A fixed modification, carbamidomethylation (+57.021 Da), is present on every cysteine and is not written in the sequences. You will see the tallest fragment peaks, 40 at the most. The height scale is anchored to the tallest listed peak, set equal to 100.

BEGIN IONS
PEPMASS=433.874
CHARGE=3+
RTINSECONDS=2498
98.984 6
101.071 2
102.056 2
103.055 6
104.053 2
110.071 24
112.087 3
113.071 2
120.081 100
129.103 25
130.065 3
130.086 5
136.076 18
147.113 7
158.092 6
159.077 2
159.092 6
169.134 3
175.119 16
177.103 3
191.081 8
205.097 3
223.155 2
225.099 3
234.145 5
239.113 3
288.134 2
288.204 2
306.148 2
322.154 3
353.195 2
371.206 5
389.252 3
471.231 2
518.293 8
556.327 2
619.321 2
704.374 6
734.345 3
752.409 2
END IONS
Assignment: FGTM(ox)LDFTHSK
Conf.: firm
Modifications: oxidation on M4
Chemical formula: C58H86N14O18S
Matched intensity: 65%
Bonds covered: 7 of 10
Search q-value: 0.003
Protein match: Lipid A oxidase (HYPDE_22733, N0AZZ7)
Measured neutral mass: 1298.600 Da
Ion assignments:
imm(M): 104.05
imm(H): 110.07
imm(F): 120.08
y1-H2O: 129.10
y1-NH3: 130.09
y1: 147.11
internal-GT: 159.08
a2: 177.10
b2: 205.10
internal-HS: 225.10
y2: 234.15
internal-TH: 239.11
b3-H2O: 288.13
b3: 306.15
y3-H2O: 353.20
y3: 371.21
y5: 619.32
y6: 734.35

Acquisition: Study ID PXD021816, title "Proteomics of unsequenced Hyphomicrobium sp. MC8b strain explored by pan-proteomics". Taxonomy: Hyphomicrobium sp. MC8b. Digestion was done with trypsin. Note that the instrument was Q Exactive HF.